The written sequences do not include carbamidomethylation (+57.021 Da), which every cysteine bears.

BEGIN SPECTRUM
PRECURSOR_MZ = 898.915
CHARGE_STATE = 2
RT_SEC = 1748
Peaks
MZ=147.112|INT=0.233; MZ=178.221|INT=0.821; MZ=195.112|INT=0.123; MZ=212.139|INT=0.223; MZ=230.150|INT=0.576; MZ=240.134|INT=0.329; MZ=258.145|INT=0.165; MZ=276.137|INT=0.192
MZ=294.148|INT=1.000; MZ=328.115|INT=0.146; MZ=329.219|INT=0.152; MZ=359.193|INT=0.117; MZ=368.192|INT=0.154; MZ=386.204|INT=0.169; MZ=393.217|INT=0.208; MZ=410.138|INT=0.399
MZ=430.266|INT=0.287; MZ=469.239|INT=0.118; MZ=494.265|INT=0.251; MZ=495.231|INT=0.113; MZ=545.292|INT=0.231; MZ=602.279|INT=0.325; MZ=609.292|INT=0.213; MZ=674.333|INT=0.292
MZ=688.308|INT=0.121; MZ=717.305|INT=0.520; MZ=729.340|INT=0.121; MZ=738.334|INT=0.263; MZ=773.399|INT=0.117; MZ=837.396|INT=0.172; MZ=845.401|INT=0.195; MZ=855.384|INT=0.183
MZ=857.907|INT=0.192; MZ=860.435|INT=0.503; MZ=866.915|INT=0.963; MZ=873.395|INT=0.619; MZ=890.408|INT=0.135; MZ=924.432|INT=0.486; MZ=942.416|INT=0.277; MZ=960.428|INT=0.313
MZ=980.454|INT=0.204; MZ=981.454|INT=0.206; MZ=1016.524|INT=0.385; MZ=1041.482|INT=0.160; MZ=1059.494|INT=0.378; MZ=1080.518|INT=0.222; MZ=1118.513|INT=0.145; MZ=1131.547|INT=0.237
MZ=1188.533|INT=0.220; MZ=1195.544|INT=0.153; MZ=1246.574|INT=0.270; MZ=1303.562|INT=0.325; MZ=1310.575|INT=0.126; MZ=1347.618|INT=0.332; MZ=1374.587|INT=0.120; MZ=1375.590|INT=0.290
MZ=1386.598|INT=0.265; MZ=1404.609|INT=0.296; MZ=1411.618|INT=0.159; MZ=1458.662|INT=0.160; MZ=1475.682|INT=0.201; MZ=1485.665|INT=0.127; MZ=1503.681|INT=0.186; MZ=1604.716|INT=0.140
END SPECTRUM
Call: KEQTDDGVSVEDTVM[+15.9949]K (confidence 0.99)
Monoisotopic mass: 1795.8146 Da | Explained intensity: 77% | Bond coverage: 13 of 15 | Stretches of unproven order: K1-E2, G7-V8
Assigned peaks: 147.112 [y1], 294.148 [y2], 393.217 [y3], 494.265 [y4], 609.292 [y5], 738.334 [y6], 837.396 [y7], 924.432 [y8], 1080.518 [y10], 1195.544 [y11], 1310.575 [y12], 1411.618 [y13], 258.145 [b2], 386.204 [b3], 602.279 [b5], 717.305 [b6], 873.395 [b8], 960.428 [b9], 1059.494 [b10], 1188.533 [b11], 1303.562 [b12], 1404.609 [b13], 1503.681 [b14], 276.137 [y2-H2O], 329.219 [y3-CH4SO], 430.266 [y4-CH4SO], 545.292 [y5-CH4SO], 674.333 [y6-CH4SO], 773.399 [y7-CH4SO], 860.435 [y8-CH4SO], 1016.524 [y10-CH4SO], 1131.547 [y11-CH4SO], 1246.574 [y12-CH4SO], 240.134 [b2-H2O], 368.192 [b3-H2O], 469.239 [b4-H2O], 855.384 [b8-H2O], 942.416 [b9-H2O], 1041.482 [b10-H2O], 1386.598 [b13-H2O], 1485.665 [b14-H2O], 230.150 [a2], 845.401 [a8], 1475.682 [a14], 866.915 [precursor-CH4SO²⁺], 890.408 [precursor-NH3²⁺]

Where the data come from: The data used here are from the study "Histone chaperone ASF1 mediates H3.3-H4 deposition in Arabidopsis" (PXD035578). Species of origin: Arabidopsis thaliana. Sample details: strain: Col-0; method: IP-MS, 140 min gradient, Orbitrap. Digestion protease: trypsin. Fragmentation method: HCD.